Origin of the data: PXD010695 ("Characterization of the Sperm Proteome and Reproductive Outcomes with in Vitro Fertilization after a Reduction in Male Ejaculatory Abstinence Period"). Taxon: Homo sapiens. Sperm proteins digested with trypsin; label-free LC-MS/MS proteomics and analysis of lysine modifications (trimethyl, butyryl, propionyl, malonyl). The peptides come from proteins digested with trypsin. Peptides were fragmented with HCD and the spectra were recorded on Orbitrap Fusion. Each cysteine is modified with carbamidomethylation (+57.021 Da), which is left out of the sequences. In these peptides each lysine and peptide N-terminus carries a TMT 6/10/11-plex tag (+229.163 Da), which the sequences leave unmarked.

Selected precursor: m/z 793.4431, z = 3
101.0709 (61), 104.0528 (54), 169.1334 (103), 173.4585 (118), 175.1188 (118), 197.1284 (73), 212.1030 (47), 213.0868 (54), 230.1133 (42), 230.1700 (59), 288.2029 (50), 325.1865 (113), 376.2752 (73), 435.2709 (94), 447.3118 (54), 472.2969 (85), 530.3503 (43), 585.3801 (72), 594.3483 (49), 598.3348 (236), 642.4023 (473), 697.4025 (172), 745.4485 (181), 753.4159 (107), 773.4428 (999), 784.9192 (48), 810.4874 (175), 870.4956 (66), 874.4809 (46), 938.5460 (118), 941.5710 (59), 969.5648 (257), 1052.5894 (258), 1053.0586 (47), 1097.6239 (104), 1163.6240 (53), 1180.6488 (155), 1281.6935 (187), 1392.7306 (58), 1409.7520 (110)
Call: LELGMPVQTQNQLVYFIR (0.99)
PTMs: only the fixed ones
Formula: C106[13C]4H177N26[15N]O29S
Precursor error: +1.8 ppm
Explained intensity: 88%
Backbone bonds with an ion: 16 of 17
Precursor neutral mass: 2377.307 Da
Assignments: 773.4428 (b5), 642.4023 (b4), 1052.5894 (y8), 969.5648 (b7), 598.3348 (y4), 1281.6935 (y10), 745.4485 (a5), 810.4874 (y6), 697.4025 (y5), 1180.6488 (y9), 938.5460 (y7), 175.1188 (y1), 325.1865 (internal PVQ), 1409.7520 (y11), 1097.6239 (b8), 169.1334 (internal PV-CO), 435.2709 (y3), 472.2969 (b2), 197.1284 (internal PV), 585.3801 (b3), 870.4956 (b6), 101.0709 (Imm-Q), 230.1700 (intact tag), 941.5710 (a7), 1392.7306 (y11-NH3), 104.0528 (Imm-M), 1163.6240 (y9-NH3), 288.2029 (y2), 212.1030 (internal QT-H2O), 230.1133 (internal QT)